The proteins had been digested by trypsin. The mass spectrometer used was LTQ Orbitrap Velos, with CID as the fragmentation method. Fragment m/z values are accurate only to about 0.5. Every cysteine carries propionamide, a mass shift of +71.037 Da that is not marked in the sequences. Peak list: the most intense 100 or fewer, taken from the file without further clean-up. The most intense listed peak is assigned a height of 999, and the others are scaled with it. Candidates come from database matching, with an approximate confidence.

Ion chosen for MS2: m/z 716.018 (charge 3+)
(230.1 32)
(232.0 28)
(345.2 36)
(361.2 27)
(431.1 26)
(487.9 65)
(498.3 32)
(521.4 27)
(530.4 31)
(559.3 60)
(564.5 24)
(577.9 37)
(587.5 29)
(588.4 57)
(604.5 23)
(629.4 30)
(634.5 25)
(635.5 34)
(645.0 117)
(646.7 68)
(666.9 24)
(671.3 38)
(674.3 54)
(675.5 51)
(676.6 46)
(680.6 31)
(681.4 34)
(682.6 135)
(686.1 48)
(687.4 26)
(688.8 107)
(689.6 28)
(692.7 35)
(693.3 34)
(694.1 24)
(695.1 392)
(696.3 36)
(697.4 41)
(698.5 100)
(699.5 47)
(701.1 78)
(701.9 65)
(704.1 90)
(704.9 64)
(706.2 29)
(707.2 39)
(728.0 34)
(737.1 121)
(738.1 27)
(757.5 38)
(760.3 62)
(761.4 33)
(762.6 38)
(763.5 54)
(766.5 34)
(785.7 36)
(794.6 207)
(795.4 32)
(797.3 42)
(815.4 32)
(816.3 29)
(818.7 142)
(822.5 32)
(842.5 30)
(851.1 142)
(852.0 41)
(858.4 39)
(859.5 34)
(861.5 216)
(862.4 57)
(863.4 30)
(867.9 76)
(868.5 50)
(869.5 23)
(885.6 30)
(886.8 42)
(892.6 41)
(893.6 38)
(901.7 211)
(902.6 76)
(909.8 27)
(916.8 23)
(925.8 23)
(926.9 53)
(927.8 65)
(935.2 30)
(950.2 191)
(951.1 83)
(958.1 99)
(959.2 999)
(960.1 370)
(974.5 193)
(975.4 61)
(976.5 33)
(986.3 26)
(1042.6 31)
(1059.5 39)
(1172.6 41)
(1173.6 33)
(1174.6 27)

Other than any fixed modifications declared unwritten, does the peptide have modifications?
The answer is yes: oxidation on M15.

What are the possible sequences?
1) TKDTLDALNSILTDM(+15.99)HEGR | confident, 99%

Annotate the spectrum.
345.2,b(3)
361.2,y(3)
498.3,y(4)
559.3,b(5)
645.0,y(11)^2
674.3,b(6)
682.6,y(18)^3
737.1,y(13)^2
760.3,y(6)
761.4,y(6)+i
794.6,y(14)^2
851.1,y(15)^2
858.4,b(8)
861.5,y(7)
862.4,y(7)+i
901.7,y(16)^2
950.2,y(17)-H2O^2
958.1,b(17)^2
959.2,y(17)^2
974.5,y(8)
975.4,y(8)+i
1059.5,b(10)
1172.6,b(11)
1173.6,b(11)+i